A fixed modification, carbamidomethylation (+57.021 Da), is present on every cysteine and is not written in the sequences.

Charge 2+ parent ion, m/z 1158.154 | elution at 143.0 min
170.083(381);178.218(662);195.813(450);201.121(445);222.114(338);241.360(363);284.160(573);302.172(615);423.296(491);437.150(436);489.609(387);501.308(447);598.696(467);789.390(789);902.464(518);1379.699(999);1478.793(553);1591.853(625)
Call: SITLPVILVNSYLICQGPLSK
Estimated confidence: 0.90
Other contenders: none
PTMs: only the fixed ones
Theoretical neutral mass: 2314.2970 Da
Bonds covered: 8 of 20
Precursor neutral mass: 2314.293 Da
Residues the ladder does not order: S1-I2, L4-I7, N10-L13, C15-Q16, G17-K21
Peak assignments: y12 = 1379.699, y7 = 789.390, y14 = 1591.853, b3 = 302.172, b3-H2O = 284.160, y13 = 1478.793, y8 = 902.464, LPVI internal = 423.296, y5 = 501.308, b2 = 201.121

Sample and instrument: Species: Homo sapiens. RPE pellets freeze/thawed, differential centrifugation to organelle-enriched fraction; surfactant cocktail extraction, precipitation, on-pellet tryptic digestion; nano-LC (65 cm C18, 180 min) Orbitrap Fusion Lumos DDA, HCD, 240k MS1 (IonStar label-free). The peptides result from digestion with trypsin. Mass spectrometer used: Orbitrap Fusion Lumos.